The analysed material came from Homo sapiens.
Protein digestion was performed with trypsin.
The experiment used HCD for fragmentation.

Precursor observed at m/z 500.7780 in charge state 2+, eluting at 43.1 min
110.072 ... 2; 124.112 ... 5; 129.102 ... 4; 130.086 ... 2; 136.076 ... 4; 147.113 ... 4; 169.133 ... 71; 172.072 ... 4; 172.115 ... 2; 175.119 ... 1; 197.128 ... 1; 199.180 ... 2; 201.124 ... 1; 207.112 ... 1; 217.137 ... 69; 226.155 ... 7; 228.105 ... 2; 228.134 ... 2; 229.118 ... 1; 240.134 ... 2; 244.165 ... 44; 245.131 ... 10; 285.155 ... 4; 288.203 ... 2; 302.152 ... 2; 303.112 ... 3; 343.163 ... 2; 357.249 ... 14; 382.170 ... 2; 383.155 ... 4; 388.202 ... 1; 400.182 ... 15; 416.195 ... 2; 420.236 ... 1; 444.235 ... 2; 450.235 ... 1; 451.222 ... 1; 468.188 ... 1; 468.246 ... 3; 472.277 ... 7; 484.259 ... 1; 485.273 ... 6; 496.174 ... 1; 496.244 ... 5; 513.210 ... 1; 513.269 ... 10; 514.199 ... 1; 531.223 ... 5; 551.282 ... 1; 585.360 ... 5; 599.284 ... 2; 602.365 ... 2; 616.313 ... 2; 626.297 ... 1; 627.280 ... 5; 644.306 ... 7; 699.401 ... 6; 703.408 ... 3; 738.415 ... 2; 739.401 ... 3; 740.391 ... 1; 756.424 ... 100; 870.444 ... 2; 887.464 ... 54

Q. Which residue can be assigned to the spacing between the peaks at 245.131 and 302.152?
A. The gap comes to 57.021. The residue that fits is glycine (G), residue mass 57.021.

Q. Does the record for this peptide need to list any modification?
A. Yes, deamidation on N6.

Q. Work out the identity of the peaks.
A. y1 147.113; y2 244.165; y3 357.249; y4 472.277; y5 585.360; y6 699.401; y7 756.424; y8 887.464; y8++ 444.235; b2 245.131; b3 302.152; b4 416.195; b6 644.306; y1-H2O 129.102; y1-NH3 130.086; y2-H2O 226.155; y7-NH3 739.401; y8-NH3 870.444; b6-H2O 626.297; b6-NH3 627.280; a2 217.137; a4 388.202; a6 616.313; internal-GN 172.072; internal-LN(+0.98)-CO 201.124; internal-NL 228.134; internal-LN(+0.98) 229.118; internal-GNL 285.155; internal-MGN 303.112; internal-NLN(+0.98) 343.163; internal-GNLN(+0.98) 400.182

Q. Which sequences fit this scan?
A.
- IMGNLN(+0.98)LPK, 99%

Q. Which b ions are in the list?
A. b2, b3, b4 and b6.

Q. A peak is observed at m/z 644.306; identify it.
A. m/z 644.306 = b6; the first 6 residues (IMGNLN), charge 1+.

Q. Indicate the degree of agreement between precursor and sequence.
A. The error is -0.9 ppm relative to the theoretical m/z of 500.7784.

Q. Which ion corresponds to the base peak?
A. That's y7 at m/z 756.424, in other words the last 7 residues (GNLNLPK), charge 1+.